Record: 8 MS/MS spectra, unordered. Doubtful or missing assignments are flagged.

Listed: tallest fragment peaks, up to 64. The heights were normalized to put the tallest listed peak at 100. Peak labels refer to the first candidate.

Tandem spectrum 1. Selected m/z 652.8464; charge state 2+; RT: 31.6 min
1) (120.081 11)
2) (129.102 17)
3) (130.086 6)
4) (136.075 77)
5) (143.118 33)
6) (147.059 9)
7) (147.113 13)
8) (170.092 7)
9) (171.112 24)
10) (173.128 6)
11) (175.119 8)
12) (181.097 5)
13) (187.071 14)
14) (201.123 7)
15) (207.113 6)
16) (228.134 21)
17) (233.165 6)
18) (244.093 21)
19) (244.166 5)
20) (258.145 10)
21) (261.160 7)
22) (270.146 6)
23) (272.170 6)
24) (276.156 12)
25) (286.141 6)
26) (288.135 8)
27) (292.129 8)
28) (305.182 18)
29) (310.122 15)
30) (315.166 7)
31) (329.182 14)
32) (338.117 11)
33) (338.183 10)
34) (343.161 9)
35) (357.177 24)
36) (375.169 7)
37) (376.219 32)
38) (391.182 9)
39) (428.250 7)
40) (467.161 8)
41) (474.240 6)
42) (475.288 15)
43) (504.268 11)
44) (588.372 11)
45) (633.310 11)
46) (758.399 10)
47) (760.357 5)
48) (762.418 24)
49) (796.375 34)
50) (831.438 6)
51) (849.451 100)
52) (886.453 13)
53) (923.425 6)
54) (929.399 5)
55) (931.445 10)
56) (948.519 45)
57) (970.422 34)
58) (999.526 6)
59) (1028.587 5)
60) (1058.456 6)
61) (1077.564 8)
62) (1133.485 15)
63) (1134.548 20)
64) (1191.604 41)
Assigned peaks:
147.113	y1
305.182	y3
376.219	y4
475.288	y5
588.372	y6
762.418	y7
849.451	y8
948.519	y9
1077.564	y10
1191.604	y12
171.112	b2
228.134	b3
357.177	b4
129.102	y1-H2O
130.086	y1-NH3
831.438	y8-H2O
143.118	a2
329.182	a4
187.071	internal GE
244.093	internal GGE
286.141	internal GEV
343.161	internal GGEV
375.169	internal SC(pam)L
474.240	internal VSC(pam)L
ID: LGGEVSC(pam)LVAGTK
ID confidence: very likely, 90%
Share of listed intensity explained: 53%
Source protein: Electron transfer flavoprotein subunit alpha, mitochondrial (ETFA, P13804)
Protein positions: 47-59
Neutral mass: 1303.678 Da

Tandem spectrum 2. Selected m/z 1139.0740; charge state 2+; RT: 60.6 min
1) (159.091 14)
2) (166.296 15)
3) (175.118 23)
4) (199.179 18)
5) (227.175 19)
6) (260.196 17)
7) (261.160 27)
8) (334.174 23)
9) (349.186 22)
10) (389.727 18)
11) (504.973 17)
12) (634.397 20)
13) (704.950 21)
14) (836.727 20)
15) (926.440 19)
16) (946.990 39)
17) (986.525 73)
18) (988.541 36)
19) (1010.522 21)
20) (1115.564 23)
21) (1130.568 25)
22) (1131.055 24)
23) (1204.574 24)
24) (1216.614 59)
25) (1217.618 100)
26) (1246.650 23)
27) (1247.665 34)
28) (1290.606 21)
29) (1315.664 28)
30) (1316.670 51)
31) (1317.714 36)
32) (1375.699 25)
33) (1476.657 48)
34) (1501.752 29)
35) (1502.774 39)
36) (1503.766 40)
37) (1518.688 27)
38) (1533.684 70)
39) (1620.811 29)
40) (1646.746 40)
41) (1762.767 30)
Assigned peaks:
175.118	y1
349.186	y3
986.525	y10
1115.564	y11
1216.614	y12
1315.664	y13
1501.752	y14
227.175	b2
199.179	a2
1130.568	precursor-NH3(2+)
159.091	imm(W)
ID: LLGQ(deam)DTFWVTEPEAGGLLSSR
ID confidence: likely, 80%
Runners-up: LLGQDTFWVTEPEAGGLLSSR via the M+1 peak (long shot, 10%)
A deamidated peptide is hard to tell from a heavier isotope of the unmodified one.
Source protein: Rho guanine nucleotide exchange factor 25 (ARHGEF25, Q86VW2)
Protein positions: 355-375
Neutral mass: 2276.133 Da

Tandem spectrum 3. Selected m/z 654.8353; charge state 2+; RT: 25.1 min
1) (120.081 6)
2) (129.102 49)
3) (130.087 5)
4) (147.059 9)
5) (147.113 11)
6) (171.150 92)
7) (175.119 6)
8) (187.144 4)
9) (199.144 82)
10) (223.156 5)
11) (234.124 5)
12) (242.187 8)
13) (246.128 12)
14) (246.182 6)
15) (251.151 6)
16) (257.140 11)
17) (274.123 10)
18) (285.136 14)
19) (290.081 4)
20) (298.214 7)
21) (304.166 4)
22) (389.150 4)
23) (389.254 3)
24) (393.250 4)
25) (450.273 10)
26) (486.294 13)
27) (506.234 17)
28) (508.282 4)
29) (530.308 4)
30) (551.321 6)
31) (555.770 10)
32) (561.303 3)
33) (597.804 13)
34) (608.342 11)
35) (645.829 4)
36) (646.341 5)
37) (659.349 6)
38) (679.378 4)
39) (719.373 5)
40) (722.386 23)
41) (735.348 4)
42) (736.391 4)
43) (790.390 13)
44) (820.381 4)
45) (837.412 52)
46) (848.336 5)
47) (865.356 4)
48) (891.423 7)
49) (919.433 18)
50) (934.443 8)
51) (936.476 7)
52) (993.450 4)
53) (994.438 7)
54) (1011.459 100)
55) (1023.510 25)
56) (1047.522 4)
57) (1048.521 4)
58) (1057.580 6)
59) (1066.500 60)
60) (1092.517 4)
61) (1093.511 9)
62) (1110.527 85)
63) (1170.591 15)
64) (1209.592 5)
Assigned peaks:
147.113	y1
246.182	y2
393.250	y3
450.273	y4
551.321	y5
608.342	y6
722.386	y7
837.412	y8
1011.459	y9
506.234	y9(2+)
1110.527	y10
555.770	y10(2+)
1209.592	y11
199.144	b2
298.214	b3
129.102	y1-H2O
130.087	y1-NH3
820.381	y8-NH3
993.450	y9-H2O
994.438	y9-NH3
1092.517	y10-H2O
1093.511	y10-NH3
171.150	a2
645.829	precursor-H2O(2+)
246.128	internal VC(pam)-CO
274.123	internal VC(pam)
290.081	internal C(pam)D
304.166	internal GFV
389.150	internal VC(pam)D
120.081	imm(F)
ID: VVVC(pam)DNGTGFVK
ID confidence: very likely, 90%
Share of listed intensity explained: 67%
Source protein: Actin-related protein 2 (ACTR2, P61160)
Protein positions: 8-19
Neutral mass: 1307.656 Da

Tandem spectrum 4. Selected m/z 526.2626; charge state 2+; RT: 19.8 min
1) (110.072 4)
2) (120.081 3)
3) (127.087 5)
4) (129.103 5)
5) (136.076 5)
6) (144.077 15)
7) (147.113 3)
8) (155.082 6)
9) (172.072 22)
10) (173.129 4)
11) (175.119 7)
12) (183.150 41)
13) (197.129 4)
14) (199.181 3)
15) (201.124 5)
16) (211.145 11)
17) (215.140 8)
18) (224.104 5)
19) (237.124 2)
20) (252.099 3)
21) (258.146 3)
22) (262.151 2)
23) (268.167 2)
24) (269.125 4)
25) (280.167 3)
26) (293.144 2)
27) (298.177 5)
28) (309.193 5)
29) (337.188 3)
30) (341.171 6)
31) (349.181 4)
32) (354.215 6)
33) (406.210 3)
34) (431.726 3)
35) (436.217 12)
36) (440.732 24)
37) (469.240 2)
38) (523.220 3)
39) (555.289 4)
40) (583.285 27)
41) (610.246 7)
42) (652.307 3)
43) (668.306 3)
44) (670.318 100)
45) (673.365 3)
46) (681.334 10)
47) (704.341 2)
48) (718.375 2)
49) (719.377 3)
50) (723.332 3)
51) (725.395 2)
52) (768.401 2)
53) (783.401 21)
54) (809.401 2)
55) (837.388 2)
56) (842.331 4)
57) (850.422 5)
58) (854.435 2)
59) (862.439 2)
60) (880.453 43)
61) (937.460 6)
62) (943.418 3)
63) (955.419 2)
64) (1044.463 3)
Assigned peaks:
175.119	y1
262.151	y2
349.181	y3
436.217	y4
583.285	y5
670.318	y6
783.401	y7
880.453	y8
440.732	y8(2+)
172.072	b2
269.125	b3
469.240	b5
652.307	y6-H2O
862.439	y8-H2O
431.726	y8-H2O(2+)
144.077	a2
127.087	internal GP-CO
155.082	internal GP
173.129	internal IS-CO
183.150	internal PI-CO
201.124	internal IS
211.145	internal PI
268.167	internal GPI
280.167	internal PIS-H2O
298.177	internal PIS
120.081	imm(F)
ID: (cam)-GGPISFSSSR
ID confidence: likely, 70%
Runners-up: other (long shot, 30%)
Neutral mass: 1050.511 Da

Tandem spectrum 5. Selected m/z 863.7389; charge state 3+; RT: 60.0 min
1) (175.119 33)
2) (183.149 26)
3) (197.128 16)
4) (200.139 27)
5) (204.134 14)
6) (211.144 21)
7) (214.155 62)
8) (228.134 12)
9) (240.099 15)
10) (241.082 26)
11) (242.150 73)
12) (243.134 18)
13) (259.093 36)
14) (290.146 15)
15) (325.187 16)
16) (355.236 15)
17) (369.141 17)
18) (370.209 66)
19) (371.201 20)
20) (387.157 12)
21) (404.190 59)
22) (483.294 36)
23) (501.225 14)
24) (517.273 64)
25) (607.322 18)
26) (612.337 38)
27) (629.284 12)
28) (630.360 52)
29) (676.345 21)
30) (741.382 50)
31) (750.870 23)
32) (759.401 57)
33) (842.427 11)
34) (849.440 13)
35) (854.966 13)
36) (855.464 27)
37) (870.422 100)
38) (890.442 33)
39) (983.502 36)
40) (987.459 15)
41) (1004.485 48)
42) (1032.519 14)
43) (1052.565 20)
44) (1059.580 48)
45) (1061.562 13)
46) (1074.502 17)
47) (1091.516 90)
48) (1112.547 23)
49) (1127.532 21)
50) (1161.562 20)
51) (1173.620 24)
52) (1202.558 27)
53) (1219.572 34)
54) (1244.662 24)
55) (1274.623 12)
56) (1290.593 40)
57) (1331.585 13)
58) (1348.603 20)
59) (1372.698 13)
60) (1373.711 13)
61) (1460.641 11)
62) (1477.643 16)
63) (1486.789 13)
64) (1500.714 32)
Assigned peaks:
175.119	y1
290.146	y2
404.190	y3
517.273	y4
630.360	y5
759.401	y6
890.442	y7
1004.485	y8
1091.516	y9
1219.572	y10
242.150	b2
370.209	b3
483.294	b4
612.337	b5
741.382	b6
870.422	b7
983.502	b8
1112.547	b9
371.201	y6-H2O(2+)
987.459	y8-NH3
1202.558	y10-NH3
1331.585	y11-NH3
1460.641	y12-NH3
214.155	a2
842.427	a7
200.139	internal LN-CO
228.134	internal LN
241.082	internal EE-H2O
243.134	internal LE
259.093	internal EE
ID: (cam)-IAQLEEELEEEQSNMELLNDR
ID confidence: likely, 70%
Runners-up: other (long shot, 30%)
Neutral mass: 2588.195 Da

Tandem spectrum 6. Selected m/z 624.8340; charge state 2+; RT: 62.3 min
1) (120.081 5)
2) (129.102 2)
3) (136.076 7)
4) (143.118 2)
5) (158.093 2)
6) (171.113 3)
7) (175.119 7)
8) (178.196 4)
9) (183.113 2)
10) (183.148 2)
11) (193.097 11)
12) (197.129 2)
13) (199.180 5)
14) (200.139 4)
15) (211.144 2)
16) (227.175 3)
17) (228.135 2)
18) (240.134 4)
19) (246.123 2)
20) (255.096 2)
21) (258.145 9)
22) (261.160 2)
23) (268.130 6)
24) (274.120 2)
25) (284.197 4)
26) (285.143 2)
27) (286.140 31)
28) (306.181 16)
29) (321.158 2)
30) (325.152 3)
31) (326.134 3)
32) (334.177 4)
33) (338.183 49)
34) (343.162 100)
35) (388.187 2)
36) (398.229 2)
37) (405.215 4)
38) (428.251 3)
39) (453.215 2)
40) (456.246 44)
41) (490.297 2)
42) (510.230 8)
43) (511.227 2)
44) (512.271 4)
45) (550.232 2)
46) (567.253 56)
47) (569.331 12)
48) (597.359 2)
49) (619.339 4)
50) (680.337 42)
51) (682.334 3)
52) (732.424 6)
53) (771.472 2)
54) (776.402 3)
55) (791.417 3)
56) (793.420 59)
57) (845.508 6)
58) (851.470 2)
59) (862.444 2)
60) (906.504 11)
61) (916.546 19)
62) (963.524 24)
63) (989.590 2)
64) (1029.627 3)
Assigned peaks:
175.119	y1
338.183	y2
510.230	y4
567.253	y5
680.337	y6
793.420	y7
906.504	y8
963.524	y9
286.140	b3
343.162	b4
456.246	b5
569.331	b6
158.093	y1-NH3
321.158	y2-NH3
776.402	y7-NH3
268.130	b3-H2O
325.152	b4-H2O
258.145	a3
428.251	a5
143.118	internal LG-CO
171.113	internal LG
199.180	internal IL-CO
227.175	internal IL
228.135	internal LGG
284.197	internal LGI
136.076	imm(Y)
ID: (fo)-GSLGILLGGDYR
ID confidence: likely, 80%
Runners-up: other (long shot, 20%)
Neutral mass: 1247.653 Da

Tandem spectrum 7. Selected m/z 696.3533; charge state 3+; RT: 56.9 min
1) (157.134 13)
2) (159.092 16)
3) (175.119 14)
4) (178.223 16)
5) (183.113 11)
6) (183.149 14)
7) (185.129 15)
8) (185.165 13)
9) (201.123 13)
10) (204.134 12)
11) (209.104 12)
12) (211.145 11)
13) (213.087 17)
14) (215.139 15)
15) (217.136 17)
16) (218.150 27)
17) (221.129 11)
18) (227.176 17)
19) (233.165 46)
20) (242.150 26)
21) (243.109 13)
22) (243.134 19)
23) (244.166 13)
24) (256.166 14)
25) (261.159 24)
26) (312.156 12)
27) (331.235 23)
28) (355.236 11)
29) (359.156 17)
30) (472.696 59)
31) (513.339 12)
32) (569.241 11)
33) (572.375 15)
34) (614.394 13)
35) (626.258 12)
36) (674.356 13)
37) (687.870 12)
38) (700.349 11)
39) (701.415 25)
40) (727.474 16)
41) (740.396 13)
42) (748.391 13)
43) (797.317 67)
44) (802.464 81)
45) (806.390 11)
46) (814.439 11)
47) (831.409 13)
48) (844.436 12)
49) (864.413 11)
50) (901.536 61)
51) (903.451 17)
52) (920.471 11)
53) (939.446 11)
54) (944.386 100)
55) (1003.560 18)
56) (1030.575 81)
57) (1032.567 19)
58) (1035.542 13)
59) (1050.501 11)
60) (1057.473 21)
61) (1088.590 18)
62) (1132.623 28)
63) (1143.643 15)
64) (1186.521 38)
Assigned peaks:
218.150	y2
331.235	y3
572.375	y5
701.415	y6
802.464	y7
901.536	y8
1030.575	y9
1143.643	y10
209.104	b2
626.258	b5
797.317	b7
944.386	b8
472.696	b8(2+)
1057.473	b9
1186.521	b10
201.123	y2-NH3
157.134	internal LA-CO
185.129	internal LA
215.139	internal LE-CO
227.176	internal IL
233.165	internal FL-CO
242.150	internal QI
243.134	internal LE
261.159	internal FL
355.236	internal QIL
359.156	internal TEQ
159.092	imm(W)
ID: HAWC(pam)GGNFLEVTEQILAK
ID confidence: likely, 75%
Runners-up: other (long shot, 25%)
Neutral mass: 2086.038 Da

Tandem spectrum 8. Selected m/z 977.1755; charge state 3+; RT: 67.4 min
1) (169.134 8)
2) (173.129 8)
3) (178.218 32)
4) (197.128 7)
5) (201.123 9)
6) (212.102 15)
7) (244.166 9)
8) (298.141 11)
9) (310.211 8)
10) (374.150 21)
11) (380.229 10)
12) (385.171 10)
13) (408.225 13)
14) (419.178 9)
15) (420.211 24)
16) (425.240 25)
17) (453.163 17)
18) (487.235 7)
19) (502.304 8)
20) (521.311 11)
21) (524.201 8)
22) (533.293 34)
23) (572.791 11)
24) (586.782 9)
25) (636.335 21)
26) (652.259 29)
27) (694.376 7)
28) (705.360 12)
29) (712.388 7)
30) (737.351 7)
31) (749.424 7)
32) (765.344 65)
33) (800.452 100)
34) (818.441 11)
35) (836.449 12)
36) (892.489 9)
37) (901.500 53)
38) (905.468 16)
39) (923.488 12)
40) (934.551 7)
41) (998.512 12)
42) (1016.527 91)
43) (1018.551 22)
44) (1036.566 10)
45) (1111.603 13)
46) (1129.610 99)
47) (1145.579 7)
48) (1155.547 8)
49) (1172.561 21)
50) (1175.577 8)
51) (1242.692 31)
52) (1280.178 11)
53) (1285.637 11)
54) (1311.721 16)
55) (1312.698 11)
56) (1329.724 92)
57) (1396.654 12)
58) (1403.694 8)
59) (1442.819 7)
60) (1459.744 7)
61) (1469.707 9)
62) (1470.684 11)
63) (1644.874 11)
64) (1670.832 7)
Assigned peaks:
420.211	y4
533.293	y5
800.452	y8
901.500	y9
1016.527	y10
1129.610	y11
1242.692	y12
1329.724	y13
1442.819	y14
1644.874	y16
453.163	b3
524.201	b4
652.259	b5
765.344	b6
1172.561	b10
1285.637	b11
998.512	y10-H2O
1111.603	y11-H2O
1311.721	y13-H2O
1312.698	y13-NH3
1470.684	b13-NH3
737.351	a6
169.134	internal PV-CO
173.129	internal SI-CO
197.128	internal PV
201.123	internal SI
212.102	internal PN
310.211	internal PVL
374.150	internal C(pam)AQ
408.225	internal PNPV
425.240	internal PVLD
487.235	internal C(pam)AQL
521.311	internal PNPVL
636.335	internal PNPVLD
ID: FMC(pam)AQLPNPVLDSISIIDTPGILSGEK
ID confidence: likely, 70%
Runners-up: other (long shot, 30%)
Neutral mass: 2928.505 Da

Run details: The sample was taken from Homo sapiens. Sample details: strain: HEK-293T; material: cells; genotype: Flag empty vector; treatment: anti-Flag immunoprecipitation; time: 48 h after transfection; extract: Flag M2-agarose pull-down, SDS-PAGE. The proteins had been digested by trypsin. The instrument was Orbitrap Fusion Lumos, and the fragmentation method was HCD.